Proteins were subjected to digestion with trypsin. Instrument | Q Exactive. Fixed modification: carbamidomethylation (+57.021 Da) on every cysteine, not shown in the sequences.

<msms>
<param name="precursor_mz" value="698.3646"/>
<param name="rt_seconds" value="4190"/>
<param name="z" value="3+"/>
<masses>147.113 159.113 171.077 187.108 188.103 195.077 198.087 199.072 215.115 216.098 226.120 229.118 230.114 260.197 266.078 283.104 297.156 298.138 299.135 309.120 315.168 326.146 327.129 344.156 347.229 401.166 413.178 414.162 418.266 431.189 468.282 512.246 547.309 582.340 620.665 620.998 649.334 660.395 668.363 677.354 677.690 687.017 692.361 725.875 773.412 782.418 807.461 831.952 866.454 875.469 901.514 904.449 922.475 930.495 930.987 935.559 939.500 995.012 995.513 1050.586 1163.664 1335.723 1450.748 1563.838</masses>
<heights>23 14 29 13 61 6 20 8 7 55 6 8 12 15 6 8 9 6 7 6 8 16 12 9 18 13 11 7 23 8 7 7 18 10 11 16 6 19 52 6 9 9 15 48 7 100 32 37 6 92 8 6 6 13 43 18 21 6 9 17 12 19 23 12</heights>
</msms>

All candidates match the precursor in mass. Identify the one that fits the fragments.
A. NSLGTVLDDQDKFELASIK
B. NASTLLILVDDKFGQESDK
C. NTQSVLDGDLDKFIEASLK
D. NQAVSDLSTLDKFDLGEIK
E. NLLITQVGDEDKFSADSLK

C
In terms of matched b and y ions, the counts are 10 for A, 1 for B, 24 for C, 2 for D and 3 for E.

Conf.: 99%
Annotated peaks: 147.11: y1 | 260.20: y2 | 347.23: y3 | 418.27: y4 | 547.31: y5 | 660.40: y6 | 807.46: y7 | 935.56: y8 | 468.28: y8++ | 1050.59: y9 | 1163.66: y10 | 582.34: y10++ | 1335.72: y12 | 668.36: y12++ | 1450.75: y13 | 725.88: y13++ | 1563.84: y14 | 782.42: y14++ | 831.95: y15++ | 875.47: y16++ | 939.50: y17++ | 216.10: b2 | 344.16: b3 | 431.19: b4 | 773.41: y14-H2O++ | 930.50: y17-H2O++ | 930.99: y17-NH3++ | 198.09: b2-H2O | 199.07: b2-NH3 | 326.15: b3-H2O | 327.13: b3-NH3 | 413.18: b4-H2O | 414.16: b4-NH3 | 512.25: b5-H2O | 188.10: a2 | 692.36: p-H2O+++ | 159.11: int SV-CO | 187.11: int SV | 229.12: int LD | 230.11: int TQ | 297.16: int QSV-H2O | 315.17: int QSV | 401.17: int LDGD